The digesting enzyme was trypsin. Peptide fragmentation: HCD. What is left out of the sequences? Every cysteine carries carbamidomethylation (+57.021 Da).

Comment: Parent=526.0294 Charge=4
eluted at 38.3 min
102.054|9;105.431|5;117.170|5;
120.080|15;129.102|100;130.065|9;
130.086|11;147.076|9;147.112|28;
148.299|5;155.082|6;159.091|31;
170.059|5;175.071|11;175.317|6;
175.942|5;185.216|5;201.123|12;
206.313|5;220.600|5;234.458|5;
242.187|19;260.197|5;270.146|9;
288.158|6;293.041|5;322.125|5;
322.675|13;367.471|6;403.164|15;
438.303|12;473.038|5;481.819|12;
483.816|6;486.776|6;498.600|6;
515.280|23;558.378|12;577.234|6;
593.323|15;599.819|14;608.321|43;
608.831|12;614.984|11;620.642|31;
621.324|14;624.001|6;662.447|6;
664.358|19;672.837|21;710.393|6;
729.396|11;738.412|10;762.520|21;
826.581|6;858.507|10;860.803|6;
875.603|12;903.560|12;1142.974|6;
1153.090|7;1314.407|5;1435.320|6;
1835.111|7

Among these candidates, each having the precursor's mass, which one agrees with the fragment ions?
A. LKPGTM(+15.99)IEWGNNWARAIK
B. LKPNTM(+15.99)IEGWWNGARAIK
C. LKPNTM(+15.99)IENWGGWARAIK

Choice A (LKPGTM(+15.99)IEWGNNWARAIK). How many b and y ions match? 12 for A, 5 for B and 6 for C.

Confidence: firm, 99%
Assignments: y(1) (147.112); y(2) (260.197); y(5) (558.378); y(7) (858.507); y(8)^2 (486.776); y(9)^2 (515.280); y(10)^2 (608.321); y(11)^2 (672.837); y(12)^2 (729.396); y(16)^3 (620.642); b(2) (242.187); b(6)^2 (322.675); y(1)-H2O (129.102); y(1)-NH3 (130.086); y(10)-NH3^2 (599.819); internal-PGTM(+15.99) (403.164); imm E (102.054); imm W (159.091)